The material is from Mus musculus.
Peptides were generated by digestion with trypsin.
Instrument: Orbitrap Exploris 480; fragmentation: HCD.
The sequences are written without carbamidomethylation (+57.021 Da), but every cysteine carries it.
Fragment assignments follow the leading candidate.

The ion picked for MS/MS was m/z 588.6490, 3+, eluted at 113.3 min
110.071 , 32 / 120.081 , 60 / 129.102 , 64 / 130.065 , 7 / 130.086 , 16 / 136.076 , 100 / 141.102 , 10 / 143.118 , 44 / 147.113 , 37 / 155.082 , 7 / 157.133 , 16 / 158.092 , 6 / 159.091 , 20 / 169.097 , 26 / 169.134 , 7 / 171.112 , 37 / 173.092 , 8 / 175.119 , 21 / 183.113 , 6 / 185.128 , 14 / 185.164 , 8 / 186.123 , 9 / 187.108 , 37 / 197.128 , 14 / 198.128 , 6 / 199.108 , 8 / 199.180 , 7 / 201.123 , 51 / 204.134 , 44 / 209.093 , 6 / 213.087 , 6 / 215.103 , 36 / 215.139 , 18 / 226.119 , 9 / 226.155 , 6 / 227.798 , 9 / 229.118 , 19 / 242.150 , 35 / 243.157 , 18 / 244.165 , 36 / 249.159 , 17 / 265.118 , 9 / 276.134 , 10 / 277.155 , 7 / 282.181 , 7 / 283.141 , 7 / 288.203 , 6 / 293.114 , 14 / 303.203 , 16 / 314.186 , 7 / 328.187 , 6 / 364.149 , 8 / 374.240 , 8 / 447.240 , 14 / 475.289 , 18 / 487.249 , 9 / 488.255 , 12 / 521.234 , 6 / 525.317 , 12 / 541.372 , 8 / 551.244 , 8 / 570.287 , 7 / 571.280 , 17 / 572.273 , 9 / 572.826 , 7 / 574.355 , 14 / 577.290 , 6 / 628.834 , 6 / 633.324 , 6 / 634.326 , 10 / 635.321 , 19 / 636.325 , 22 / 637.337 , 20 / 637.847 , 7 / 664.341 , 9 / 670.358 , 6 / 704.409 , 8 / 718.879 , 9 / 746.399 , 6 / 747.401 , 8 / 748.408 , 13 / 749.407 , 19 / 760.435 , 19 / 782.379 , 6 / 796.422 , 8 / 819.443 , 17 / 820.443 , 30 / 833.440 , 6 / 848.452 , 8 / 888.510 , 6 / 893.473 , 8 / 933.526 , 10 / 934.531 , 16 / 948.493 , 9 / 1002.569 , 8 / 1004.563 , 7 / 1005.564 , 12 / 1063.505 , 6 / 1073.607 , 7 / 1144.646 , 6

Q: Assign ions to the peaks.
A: 136.076 imm. Y | 129.102 y1-H2O | 204.134 y2 | 147.113 y1 | 187.108 a2 | 215.103 b2 | 636.325 b11-H2O++ | 159.091 imm. W | 760.435 y7 | 475.289 y5 | 130.086 y1-NH3 | 303.203 y3 | 574.355 y6 | 186.123 y2-H2O | 718.879 y13++ | 374.240 y4 | 1002.569 y9 | 364.149 YEA internal | 1073.607 y10 | 572.826 y11++ | 1144.646 y11 | 328.187 b3 | 628.834 y12-NH3++

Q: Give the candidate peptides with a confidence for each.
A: VDLYEAANKWVTAVGK [99%]